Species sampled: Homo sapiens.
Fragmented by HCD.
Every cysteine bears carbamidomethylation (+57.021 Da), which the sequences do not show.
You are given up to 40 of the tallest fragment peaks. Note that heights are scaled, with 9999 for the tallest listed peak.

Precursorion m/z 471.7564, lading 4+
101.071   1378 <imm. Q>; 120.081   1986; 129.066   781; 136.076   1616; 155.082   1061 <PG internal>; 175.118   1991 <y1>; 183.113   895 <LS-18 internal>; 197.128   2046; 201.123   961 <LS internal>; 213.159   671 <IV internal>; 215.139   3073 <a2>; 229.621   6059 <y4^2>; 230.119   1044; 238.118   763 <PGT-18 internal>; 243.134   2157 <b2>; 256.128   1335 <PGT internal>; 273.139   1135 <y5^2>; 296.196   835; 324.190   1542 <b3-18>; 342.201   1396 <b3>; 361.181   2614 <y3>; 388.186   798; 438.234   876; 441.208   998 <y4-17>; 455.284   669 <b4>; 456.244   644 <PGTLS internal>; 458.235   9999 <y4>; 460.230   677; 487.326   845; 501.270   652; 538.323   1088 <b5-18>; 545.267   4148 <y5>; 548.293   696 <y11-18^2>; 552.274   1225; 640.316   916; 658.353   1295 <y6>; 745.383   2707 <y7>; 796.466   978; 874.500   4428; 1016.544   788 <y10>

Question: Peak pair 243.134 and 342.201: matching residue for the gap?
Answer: The step is 99.067; valine (V) has residue mass 99.068 and matches it.

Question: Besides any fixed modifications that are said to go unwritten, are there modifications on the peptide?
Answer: No, none to report.

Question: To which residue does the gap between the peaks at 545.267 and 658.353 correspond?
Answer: Gap 113.086: leucine or isoleucine (L/I), residue mass 113.084.

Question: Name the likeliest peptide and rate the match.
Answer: EIVLTQSPGTLSLSPGER
Confidence: confident, 99%
Runners-up: -

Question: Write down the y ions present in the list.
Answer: y1, y3, y4, y5, y6, y7 and y10.